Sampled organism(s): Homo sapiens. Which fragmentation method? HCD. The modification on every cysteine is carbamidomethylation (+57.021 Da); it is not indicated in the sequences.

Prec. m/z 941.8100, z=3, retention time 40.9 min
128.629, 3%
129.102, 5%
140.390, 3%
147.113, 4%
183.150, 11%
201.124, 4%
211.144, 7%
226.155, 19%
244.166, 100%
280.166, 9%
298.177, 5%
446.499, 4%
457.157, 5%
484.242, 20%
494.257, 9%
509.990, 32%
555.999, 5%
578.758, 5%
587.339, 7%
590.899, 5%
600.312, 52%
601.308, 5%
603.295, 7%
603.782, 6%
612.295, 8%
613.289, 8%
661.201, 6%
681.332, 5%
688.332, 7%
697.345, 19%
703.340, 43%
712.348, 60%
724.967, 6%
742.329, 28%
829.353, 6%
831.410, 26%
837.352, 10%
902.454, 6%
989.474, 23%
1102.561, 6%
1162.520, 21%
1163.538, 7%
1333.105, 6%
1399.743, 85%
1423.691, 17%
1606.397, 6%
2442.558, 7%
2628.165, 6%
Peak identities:
147.113,y1 +K
244.166,y2 +P
587.339,y5 +ETI
831.410,y7 +DE
902.454,y8 +A
989.474,y9 +S
1102.561,y10 +L
600.312,y11^2+ +P
1399.743,y13 +IS
129.102,y1-H2O
226.155,y2-H2O
183.150,internal PL-CO
201.124,internal IS
211.144,internal PL
280.166,internal ISP-H2O
298.177,internal ISP
484.242,internal PLSAD
Peptide matches:
- [+43.0058]-ESHTLALEPAFGKISPLSADEETIPK: probable, 90%
Modifications: carbamylation on the N-terminus
Mass error: -9.1 ppm
Matched intensity: 51%
Organism: Homo sapiens
Precursor neutral mass: 2822.408 Da